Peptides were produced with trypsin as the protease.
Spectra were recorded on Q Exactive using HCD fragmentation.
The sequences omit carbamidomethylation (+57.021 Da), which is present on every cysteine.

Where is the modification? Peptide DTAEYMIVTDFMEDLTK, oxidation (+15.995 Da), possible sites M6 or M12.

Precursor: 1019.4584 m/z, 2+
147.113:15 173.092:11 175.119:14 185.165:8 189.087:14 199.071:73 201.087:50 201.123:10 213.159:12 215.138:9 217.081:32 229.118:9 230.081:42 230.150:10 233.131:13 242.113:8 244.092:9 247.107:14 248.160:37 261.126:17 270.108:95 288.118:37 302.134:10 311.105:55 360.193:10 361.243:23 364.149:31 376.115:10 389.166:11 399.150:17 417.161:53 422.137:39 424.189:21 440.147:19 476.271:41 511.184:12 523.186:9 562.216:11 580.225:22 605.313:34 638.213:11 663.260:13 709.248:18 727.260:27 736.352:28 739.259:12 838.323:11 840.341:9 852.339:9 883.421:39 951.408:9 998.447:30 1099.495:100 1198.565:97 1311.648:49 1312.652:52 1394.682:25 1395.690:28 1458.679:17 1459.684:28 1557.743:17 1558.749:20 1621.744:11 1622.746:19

M6 fits y9 at 1099.495, y10 at 1198.565 and y11 at 1311.648; the alternative, M12, fails to. The site turns out to be M6: DTAEYM[Oxidation]IVTDFMEDLTK.

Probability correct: 0.99
Explained peaks:
ion	m/z
y1	147.113
y2	248.160
y3	361.243
y4	476.271
y5	605.313
y6	736.352
y7	883.421
y8	998.447
y9	1099.495
y10	1198.565
y11	1311.648
y12	1458.679
y13	1621.744
b2	217.081
b3	288.118
b4	417.161
b5	580.225
b6	727.260
b7	840.341
y2-H2O	230.150
y12-CH4SO	1394.682
y13-CH4SO	1557.743
b2-H2O	199.071
b3-H2O	270.108
b4-H2O	399.150
b5-H2O	562.216
b6-CH4SO	663.260
b6-H2O	709.248
a2	189.087
a4	389.166
int(TA)	173.092
int(IV-CO)	185.165
int(AE)	201.087
int(VT)	201.123
int(IV)	213.159
int(LT)	215.138
int(DL)	229.118
int(M[Oxidation]I-CO)	233.131
int(M[Oxidation]I)	261.126
int(TAE)	302.134
int(YM[Oxidation])	311.105
int(M[Oxidation]IV)	360.193
int(AEY)	364.149
int(MED)	376.115
int(EYM[Oxidation]-H2O)	422.137
int(YM[Oxidation]I)	424.189
int(EYM[Oxidation])	440.147
int(AEYM[Oxidation])	511.184
int(DFME)	523.186
y11 iso1	1312.652
y12-CH4SO iso1	1395.690
y12 iso1	1459.684
y13-CH4SO iso1	1558.749
y13 iso1	1622.746